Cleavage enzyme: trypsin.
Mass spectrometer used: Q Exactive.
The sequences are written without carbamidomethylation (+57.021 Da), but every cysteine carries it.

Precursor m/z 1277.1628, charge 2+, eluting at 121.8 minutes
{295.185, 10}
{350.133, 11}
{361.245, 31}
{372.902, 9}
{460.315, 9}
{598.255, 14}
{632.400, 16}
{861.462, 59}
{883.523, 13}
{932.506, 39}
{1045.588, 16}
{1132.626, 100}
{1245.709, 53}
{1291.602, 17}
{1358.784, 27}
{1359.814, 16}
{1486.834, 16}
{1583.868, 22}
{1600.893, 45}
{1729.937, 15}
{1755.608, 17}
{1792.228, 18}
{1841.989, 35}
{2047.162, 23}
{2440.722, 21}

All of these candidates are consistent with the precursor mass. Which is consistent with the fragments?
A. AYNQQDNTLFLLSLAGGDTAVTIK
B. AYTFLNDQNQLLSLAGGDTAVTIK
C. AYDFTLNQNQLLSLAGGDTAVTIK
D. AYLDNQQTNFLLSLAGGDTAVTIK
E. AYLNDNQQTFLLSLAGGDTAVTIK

Option: C; peptide: AYDFTLNQNQLLSLAGGDTAVTIK.

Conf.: 0.99
Fragment matches: 361.245 (y3), 460.315 (y4), 632.400 (y6), 861.462 (y9), 932.506 (y10), 1045.588 (y11), 1132.626 (y12), 1245.709 (y13), 1358.784 (y14), 1486.834 (y15), 1600.893 (y16), 350.133 (b3), 598.255 (b5), 1583.868 (y16-NH3), 1291.602 (b11-NH3)